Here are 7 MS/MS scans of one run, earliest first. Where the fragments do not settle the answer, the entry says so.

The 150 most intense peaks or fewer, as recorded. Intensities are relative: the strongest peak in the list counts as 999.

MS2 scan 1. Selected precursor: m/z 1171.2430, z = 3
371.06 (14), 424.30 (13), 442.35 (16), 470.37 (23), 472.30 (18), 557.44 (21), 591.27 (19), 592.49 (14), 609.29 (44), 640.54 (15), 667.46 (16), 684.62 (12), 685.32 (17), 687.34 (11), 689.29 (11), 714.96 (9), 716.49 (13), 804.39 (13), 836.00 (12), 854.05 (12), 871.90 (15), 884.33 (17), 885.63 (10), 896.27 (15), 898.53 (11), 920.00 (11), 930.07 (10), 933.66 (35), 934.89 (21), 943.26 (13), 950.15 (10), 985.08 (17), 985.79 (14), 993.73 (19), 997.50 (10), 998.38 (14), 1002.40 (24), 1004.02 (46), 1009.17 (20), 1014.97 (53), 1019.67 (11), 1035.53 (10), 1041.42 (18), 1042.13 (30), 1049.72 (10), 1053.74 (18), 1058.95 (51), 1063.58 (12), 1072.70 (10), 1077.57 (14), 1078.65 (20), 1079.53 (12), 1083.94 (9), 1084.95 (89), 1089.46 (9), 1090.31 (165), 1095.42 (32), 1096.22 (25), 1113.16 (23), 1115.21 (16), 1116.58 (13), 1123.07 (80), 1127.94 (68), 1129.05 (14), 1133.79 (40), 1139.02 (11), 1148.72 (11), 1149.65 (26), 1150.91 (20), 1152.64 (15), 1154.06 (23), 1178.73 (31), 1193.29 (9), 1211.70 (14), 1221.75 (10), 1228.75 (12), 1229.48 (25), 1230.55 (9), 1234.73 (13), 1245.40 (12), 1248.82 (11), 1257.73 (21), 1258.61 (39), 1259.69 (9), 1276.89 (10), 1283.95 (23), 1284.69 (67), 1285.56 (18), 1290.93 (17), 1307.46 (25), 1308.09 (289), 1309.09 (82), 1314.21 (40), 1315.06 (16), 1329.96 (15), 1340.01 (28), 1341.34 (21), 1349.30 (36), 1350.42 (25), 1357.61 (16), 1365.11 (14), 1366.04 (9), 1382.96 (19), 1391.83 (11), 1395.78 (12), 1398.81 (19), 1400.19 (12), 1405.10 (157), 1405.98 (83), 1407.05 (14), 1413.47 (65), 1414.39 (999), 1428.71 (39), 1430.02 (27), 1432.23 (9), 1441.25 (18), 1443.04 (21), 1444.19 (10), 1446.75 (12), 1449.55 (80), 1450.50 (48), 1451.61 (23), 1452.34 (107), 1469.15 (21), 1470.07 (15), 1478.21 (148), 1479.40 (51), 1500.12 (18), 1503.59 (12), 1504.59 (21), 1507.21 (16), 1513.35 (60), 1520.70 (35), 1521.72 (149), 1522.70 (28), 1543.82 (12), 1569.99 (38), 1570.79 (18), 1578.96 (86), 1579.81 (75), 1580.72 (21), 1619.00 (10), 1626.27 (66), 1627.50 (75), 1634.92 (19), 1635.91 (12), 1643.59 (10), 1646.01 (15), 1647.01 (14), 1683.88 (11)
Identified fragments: y(5) at 609.29, y(10) at 1258.61, y(12) at 1428.71, y(16)++ at 933.66, y(23)++ at 1308.09, y(27)++ at 1478.21, y(28)++ at 1521.72, y(29)++ at 1578.96, b(4) at 470.37, b(5) at 557.44, b(20)++ at 1042.13, b(24)++ at 1257.73, b(25)++ at 1314.21, b(30)++ at 1626.27, b(30)+++ at 1084.95, y(25)-H2O++ or y(25)-NH3++ at 1405.10, y(10) 13C at 1259.69
Sequences that fit:
1. LLQDSGAPDGTLNIIHGQHDAVNFIC[Carbamidomethyl]DHPDIK isolated at M+1: 55%
2. LLQDSGAPDGTLNIIHGQ[Deamidated]HDAVNFIC[Carbamidomethyl]DHPDIK: 20%
3. LLQDSGAPDGTLN[Deamidated]IIHGQHDAVNFIC[Carbamidomethyl]DHPDIK: 15%

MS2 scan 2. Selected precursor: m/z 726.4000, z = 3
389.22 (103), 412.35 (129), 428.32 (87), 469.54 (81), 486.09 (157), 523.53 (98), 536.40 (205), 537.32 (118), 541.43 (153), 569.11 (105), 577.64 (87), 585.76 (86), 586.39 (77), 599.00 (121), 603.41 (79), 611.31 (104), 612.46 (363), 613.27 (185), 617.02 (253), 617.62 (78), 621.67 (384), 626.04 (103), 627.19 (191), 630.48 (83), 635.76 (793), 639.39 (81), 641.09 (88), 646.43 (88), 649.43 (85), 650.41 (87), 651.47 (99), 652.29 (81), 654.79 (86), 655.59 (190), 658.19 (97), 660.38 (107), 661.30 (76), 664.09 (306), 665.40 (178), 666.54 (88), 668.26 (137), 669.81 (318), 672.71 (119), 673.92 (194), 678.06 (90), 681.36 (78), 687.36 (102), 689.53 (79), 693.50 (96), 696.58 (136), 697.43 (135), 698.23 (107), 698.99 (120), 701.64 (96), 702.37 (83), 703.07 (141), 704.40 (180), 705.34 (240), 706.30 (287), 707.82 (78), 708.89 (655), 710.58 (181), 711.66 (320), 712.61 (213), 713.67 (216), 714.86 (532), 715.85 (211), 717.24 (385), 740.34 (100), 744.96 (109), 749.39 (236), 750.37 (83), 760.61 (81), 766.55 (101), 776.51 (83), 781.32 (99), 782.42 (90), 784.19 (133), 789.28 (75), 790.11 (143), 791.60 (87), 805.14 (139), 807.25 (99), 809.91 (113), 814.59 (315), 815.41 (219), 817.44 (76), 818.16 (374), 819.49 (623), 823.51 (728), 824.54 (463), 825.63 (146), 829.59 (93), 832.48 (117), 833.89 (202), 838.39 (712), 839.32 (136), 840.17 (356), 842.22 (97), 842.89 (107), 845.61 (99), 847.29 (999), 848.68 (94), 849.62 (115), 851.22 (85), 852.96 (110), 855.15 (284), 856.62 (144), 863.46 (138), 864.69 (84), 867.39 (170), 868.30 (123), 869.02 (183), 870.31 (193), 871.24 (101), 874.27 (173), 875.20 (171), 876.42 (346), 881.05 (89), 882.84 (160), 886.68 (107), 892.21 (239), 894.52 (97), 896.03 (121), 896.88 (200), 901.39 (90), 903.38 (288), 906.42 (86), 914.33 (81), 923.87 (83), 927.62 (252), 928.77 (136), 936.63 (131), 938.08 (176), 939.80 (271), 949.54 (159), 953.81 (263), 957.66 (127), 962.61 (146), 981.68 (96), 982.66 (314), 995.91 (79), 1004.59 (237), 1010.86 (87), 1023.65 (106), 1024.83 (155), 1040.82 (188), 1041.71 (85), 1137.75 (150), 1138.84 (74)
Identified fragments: y(3) at 389.22, y(4) at 536.40, y(5) at 665.40, y(7) at 823.51, y(8) at 936.63, y(9) at 1023.65, y(11)++ at 626.04, y(18)+++ at 669.81, b(4) at 428.32, b(5) at 541.43, b(12)++ at 621.67, y(5) 13C at 666.54, y(7) 13C at 824.54
Sequences that fit:
1. AVEKLSVEALNSLTGEFK[Carbamidomethyl]GK: 65%
2. AVEKLSVEALNSLTGEFKGK[Carbamidomethyl]: 5%
The fragments leave the site open.

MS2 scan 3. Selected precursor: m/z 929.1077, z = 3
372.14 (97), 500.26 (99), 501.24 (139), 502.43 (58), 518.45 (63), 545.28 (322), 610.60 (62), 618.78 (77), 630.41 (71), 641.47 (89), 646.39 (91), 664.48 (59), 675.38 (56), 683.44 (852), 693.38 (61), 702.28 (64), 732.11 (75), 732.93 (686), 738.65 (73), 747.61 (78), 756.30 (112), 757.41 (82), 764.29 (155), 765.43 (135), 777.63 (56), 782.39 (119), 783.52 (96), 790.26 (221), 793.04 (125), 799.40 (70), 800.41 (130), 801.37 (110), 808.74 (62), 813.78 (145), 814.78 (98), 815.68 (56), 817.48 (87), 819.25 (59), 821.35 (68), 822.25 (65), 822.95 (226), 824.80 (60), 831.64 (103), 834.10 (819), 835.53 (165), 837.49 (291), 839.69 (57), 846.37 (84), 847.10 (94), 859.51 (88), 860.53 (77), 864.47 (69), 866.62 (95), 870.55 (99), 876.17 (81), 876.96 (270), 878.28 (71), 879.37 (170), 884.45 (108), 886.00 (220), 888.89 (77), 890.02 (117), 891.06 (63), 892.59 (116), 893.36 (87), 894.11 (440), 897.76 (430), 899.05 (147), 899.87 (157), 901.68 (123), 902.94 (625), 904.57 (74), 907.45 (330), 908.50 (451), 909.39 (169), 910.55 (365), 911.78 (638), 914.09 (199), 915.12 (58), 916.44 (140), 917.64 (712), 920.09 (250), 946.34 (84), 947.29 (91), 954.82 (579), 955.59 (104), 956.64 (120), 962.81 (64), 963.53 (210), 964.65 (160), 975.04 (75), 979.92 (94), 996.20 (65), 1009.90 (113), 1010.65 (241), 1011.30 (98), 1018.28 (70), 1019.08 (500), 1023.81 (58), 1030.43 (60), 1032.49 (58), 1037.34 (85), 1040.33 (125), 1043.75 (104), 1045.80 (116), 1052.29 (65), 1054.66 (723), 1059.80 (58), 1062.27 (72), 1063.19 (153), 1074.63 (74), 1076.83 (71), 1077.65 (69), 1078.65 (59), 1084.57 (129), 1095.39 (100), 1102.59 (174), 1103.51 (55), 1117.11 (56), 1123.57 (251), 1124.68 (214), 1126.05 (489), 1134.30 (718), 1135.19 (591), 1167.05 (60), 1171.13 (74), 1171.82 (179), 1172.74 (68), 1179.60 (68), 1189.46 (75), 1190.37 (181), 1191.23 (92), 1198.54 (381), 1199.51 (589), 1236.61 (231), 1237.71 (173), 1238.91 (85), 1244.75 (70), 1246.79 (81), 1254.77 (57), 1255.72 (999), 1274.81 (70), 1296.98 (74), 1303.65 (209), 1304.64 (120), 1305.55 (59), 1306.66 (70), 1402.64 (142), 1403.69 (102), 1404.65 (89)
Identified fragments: y(7) at 835.53, y(11)++ at 683.44, y(12)++ at 732.93, y(14)++ at 834.10, y(15)++ at 897.76, y(16)++ at 954.82, y(17)++ at 1019.08, y(18)++ at 1054.66, y(19)++ at 1134.30, y(20)++ at 1199.51, y(21)++ at 1255.72, b(4) at 518.45, b(14)++ at 831.64, b(15)++ at 911.78, b(3)-NH3 at 372.14, b(4)-H2O at 500.26, b(4)-NH3 at 501.24, b(10)-NH3 at 1189.46, b(4)-NH3 13C at 502.43
Sequences that fit:
1. QFLEC[Carbamidomethyl]AQNQSDVKLC[Carbamidomethyl]EGFN[Deamidated]EVLR: 90%

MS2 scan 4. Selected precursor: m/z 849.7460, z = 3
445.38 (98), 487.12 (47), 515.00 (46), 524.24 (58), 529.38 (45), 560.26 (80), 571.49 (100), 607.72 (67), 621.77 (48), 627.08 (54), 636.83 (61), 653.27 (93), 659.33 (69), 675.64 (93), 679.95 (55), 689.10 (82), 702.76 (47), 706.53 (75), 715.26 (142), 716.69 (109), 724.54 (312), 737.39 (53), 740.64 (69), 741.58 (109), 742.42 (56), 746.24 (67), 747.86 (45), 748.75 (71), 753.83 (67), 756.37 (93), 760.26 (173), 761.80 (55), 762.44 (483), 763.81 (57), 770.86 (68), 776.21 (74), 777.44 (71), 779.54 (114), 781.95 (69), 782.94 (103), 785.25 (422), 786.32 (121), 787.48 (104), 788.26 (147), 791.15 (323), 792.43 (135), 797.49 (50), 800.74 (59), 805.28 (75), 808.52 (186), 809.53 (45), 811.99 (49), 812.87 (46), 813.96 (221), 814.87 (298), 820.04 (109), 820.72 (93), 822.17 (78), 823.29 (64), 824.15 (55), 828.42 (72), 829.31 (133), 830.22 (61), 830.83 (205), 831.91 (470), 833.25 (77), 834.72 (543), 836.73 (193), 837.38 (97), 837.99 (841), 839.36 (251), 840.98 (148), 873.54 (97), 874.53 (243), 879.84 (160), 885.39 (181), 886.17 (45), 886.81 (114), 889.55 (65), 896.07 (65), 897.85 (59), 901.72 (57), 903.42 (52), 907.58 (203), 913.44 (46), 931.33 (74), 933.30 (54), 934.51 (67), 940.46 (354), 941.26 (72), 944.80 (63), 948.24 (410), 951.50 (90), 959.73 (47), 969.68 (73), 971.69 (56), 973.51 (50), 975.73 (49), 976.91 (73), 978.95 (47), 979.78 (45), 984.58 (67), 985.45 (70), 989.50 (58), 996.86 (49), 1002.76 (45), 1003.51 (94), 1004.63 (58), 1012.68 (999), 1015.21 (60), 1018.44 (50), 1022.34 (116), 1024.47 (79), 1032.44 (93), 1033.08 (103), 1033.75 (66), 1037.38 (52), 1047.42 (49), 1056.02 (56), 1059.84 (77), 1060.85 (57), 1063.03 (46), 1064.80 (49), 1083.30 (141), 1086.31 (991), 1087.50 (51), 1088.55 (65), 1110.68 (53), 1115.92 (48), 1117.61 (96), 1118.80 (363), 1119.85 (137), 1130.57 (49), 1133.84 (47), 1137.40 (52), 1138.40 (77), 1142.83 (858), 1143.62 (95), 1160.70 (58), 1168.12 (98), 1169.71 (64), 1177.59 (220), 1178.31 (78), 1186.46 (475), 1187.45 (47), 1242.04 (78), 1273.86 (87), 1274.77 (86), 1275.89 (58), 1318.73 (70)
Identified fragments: y(5) at 524.24, y(6) at 653.27, y(15)++ at 879.84, b(9) at 1003.51, b(13)++ at 788.26, b(14)++ at 839.36, b(16)++ at 948.24, b(17)++ at 1012.68, b(18)++ at 1086.31, b(19)++ at 1142.83, b(20)++ at 1186.46, b(20)+++ at 791.15, b(8)-NH3 at 885.39, b(13)-H2O++ at 779.54, b(15)++ or a(8) at 874.53, b(9) 13C at 1004.63
Sequences that fit:
1. MDLTAKELTEEK[Carbamidomethyl]ETAFEFLSSA: 20%
2. MDLTAKELTE[Carbamidomethyl]EKETAFEFLSSA: 20%
3. MDLTAKELTEE[Carbamidomethyl]KETAFEFLSSA: 20%
4. [Carbamidomethyl]-MDLTAKELTEEKETAFEFLSSA: 10%
The fragments leave the site open.

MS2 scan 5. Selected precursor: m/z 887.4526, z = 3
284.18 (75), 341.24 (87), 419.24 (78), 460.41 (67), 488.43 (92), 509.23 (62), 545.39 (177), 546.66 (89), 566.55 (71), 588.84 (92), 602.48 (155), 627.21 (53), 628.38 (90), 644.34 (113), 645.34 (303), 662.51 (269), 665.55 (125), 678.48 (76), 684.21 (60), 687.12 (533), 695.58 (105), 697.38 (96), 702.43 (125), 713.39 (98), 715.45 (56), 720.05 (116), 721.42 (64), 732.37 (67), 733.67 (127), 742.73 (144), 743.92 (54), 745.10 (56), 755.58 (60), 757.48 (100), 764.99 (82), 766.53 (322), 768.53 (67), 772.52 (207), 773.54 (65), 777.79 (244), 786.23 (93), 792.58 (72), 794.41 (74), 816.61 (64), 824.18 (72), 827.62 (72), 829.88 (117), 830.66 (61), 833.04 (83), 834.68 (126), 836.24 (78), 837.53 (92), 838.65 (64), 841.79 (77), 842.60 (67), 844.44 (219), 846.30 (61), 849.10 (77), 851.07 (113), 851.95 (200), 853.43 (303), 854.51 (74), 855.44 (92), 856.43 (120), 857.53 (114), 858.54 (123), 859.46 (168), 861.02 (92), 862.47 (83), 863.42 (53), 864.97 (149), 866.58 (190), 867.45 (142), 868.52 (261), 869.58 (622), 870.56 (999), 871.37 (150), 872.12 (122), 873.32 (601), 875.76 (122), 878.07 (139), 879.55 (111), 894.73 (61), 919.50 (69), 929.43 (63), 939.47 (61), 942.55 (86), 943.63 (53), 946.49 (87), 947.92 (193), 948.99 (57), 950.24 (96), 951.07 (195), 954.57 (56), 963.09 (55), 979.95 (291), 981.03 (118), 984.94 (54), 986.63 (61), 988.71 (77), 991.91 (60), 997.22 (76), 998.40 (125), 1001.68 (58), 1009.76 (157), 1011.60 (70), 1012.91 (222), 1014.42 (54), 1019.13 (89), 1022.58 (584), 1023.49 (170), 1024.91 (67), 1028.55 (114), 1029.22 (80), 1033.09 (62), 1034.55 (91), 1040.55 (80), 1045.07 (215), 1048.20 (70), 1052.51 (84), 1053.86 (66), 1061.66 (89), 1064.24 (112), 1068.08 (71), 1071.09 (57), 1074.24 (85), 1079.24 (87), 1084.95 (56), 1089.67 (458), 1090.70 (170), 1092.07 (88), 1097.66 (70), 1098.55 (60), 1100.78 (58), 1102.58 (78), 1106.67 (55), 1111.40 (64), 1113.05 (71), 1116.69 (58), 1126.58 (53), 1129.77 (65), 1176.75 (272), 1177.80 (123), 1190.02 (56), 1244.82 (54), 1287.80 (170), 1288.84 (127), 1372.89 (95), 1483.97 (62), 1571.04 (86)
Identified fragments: y(9) at 1089.67, y(9)++ at 545.39, y(10) at 1176.75, y(10)++ at 588.84, y(20)++ at 1074.24, y(23)++ at 1244.82, y(3)-H2O at 341.24, b(9)-H2O at 853.43, b(17)-H2O++ or y(15)-H2O++ at 851.07, y(8) or b(10) at 942.55, y(9) 13C at 1090.70, y(10) 13C at 1177.80
Sequences that fit:
1. ATKNVTGQAALFQGPSM[Oxidation]KNN[Deamidated]EPALR: 15%
2. PGQPPGSESVC[Carbamidomethyl]FEVLGFDILLDRK: 10%
3. ATKNVTGQAALFQGPSM[Oxidation]KN[Deamidated]NEPALR: 10%

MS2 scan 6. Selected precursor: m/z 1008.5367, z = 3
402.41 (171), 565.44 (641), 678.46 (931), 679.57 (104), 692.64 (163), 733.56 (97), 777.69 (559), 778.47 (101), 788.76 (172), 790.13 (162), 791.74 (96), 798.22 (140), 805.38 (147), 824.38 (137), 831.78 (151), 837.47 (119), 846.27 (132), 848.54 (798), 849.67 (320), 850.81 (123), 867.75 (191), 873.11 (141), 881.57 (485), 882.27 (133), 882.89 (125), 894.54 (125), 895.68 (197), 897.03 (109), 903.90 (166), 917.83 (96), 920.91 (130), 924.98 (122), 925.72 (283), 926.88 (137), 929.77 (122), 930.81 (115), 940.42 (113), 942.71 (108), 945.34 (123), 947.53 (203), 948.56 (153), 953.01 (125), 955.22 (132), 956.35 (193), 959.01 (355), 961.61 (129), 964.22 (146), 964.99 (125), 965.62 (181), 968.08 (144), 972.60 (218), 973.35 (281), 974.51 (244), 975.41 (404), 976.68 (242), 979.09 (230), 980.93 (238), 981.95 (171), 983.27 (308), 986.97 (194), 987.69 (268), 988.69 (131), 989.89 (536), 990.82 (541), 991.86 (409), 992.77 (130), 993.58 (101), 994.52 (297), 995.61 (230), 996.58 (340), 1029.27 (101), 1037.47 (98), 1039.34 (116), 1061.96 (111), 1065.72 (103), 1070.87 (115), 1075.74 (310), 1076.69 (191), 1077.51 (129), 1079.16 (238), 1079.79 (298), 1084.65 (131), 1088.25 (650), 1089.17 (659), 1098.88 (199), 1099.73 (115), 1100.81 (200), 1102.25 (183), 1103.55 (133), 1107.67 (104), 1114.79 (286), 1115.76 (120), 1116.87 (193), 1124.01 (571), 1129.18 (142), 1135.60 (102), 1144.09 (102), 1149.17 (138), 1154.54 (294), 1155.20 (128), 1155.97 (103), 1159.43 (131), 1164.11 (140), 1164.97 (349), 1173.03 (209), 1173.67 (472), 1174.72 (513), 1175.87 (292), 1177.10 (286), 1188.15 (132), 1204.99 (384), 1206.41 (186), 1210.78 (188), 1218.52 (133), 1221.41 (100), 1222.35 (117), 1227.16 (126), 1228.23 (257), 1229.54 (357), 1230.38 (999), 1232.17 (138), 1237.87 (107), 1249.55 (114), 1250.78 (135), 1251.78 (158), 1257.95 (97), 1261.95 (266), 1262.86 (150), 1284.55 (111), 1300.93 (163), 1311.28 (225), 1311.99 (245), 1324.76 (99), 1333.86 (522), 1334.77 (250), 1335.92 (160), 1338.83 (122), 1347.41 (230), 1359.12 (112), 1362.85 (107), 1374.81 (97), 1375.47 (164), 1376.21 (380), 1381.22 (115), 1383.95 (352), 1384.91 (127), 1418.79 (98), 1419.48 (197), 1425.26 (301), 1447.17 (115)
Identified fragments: y(4) at 402.41, y(5) at 565.44, y(6) at 678.46, y(7) at 777.69, y(8) at 848.54, y(10) at 1075.74, y(12) at 1333.86, y(16)++ at 881.57, y(19)++ at 1070.87, b(10) at 1174.72, b(19)++ at 1088.25, b(20)++ at 1124.01, b(23)++ at 1311.28, b(25)++ at 1375.47, y(6) 13C at 679.57, y(8) 13C at 849.67, y(10) 13C at 1076.69, b(10) 13C at 1175.87, y(12) 13C at 1334.77
Sequences that fit:
1. LTELLKQGQYSPM[Oxidation]AIEEQVAVIYAGVR isolated at M+1: 90%

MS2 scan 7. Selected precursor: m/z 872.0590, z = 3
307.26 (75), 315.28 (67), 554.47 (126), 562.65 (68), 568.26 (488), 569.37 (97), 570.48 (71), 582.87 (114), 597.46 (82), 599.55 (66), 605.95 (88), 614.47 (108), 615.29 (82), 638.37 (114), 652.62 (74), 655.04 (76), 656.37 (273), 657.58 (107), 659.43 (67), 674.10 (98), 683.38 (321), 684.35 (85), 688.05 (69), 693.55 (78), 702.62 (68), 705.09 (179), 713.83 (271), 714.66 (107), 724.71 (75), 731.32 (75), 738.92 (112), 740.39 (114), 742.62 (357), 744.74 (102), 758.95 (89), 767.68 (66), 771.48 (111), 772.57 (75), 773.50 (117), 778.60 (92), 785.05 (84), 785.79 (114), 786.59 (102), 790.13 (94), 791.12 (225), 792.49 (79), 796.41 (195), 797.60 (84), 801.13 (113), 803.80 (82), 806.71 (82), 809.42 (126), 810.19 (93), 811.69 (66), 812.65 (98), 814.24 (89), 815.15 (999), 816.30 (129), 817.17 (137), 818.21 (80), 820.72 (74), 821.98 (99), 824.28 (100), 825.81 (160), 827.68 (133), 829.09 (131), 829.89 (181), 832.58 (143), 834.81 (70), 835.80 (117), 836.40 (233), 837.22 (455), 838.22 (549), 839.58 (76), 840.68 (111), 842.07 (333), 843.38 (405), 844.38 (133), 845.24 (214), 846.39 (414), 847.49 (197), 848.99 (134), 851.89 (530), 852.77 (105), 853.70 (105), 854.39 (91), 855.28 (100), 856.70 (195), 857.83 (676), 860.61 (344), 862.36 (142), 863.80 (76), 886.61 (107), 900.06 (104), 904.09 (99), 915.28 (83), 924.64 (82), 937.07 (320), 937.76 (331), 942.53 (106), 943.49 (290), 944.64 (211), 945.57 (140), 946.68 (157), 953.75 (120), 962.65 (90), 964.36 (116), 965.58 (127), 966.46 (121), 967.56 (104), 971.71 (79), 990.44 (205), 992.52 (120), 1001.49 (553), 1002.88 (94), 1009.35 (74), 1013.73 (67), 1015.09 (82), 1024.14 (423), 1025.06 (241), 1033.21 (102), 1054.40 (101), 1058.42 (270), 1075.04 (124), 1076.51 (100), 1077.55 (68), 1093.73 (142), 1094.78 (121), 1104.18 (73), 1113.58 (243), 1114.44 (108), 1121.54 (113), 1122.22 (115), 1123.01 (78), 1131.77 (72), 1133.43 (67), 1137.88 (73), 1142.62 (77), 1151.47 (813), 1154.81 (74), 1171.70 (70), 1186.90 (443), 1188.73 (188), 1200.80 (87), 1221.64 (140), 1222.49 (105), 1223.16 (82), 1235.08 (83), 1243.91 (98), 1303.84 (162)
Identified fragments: -
Sequences that fit: no peptide assigned

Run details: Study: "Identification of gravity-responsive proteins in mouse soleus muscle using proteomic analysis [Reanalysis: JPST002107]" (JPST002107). This one is from Mus musculus. Digestion: trypsin. Setup: LTQ Orbitrap Elite, CID. Fragment masses are of low resolution, good to about 0.5 m/z.